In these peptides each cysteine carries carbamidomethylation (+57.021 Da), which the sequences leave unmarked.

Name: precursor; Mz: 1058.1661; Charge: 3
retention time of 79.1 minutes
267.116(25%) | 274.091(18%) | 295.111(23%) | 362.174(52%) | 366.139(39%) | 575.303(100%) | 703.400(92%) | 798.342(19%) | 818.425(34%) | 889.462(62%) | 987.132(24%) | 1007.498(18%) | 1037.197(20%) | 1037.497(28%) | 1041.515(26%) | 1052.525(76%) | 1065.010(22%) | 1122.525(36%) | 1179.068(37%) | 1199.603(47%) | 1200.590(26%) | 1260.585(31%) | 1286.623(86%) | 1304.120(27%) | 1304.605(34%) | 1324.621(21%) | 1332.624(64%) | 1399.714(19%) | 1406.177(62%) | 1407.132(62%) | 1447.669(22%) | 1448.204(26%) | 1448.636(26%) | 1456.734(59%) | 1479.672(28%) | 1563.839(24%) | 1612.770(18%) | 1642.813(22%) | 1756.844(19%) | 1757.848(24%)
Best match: TLM(ox)FGSYLDDEKNWGLSFYADKPETTK (0.99)
Modifications: oxidation on M3
Formula: C144H210N32O47S
Precursor error: +0.6 ppm
Bond coverage: 20 of 26
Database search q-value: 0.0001
Order not fixed by the main ion series: T1-L2, E11-K12, P23-K27
Assignments: 575.303 y5+; 703.400 y6+; 818.425 y7+; 889.462 y8+; 1052.525 y9+; 1199.603 y10+; 1286.623 y11+; 1399.714 y12+; 1456.734 y13+; 1642.813 y14+; 1756.844 y15+; 1007.498 y17++; 1065.010 y18++; 1122.525 y19++; 1179.068 y20++; 1260.585 y21++; 1304.120 y22++; 1332.624 y23++; 1479.672 y25++; 362.174 b3+; 1447.669 y25-CH4SO++; 798.342 b7-H2O+; 267.116 int(M(ox)F-CO); 295.111 int(M(ox)F); 1757.848 y15+ 13C

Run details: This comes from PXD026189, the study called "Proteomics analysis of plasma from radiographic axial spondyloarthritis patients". The sample was taken from Homo sapiens. Sample details: material: depleted plasma; treatment: adalimumab; clinical group: axial spondyloarthritis, non-responder. Digest: trypsin. Acquisition instrument: Q Exactive HF.